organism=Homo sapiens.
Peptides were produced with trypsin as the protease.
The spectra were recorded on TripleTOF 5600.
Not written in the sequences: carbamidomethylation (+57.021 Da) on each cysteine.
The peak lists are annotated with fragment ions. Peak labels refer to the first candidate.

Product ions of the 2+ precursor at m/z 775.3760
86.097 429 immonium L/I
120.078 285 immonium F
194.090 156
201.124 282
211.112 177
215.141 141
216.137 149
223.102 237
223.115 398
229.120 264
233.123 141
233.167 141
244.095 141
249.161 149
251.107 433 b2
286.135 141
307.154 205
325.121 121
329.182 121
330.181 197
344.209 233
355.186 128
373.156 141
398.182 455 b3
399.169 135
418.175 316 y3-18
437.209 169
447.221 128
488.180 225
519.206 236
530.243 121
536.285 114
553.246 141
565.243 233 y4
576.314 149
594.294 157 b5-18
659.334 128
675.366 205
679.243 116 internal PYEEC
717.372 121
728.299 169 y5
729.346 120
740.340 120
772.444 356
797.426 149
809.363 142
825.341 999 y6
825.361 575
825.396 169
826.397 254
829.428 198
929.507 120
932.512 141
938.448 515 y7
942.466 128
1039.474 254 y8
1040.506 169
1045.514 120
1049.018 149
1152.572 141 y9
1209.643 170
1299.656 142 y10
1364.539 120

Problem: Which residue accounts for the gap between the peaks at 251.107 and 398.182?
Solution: For a gap of 147.075, the match is phenylalanine (F), with residue mass 147.068.

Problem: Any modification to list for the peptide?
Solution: No.

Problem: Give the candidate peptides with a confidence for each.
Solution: SYFLTIPYEECK - firm

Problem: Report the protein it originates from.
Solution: Nicotinamide riboside kinase 1 (NMRK1, Q9NWW6), residues 115 to 126.

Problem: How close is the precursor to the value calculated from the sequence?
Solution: Against the calculated m/z of 775.3658, the error is +13.2 ppm.

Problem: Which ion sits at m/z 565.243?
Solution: The peak at m/z 565.243 is assigned to y4, which represents the last 4 residues (EECK), charge 1+.

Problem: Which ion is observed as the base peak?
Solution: m/z 825.341 is labelled y6, which refers to the last 6 residues (PYEECK), charge 1+.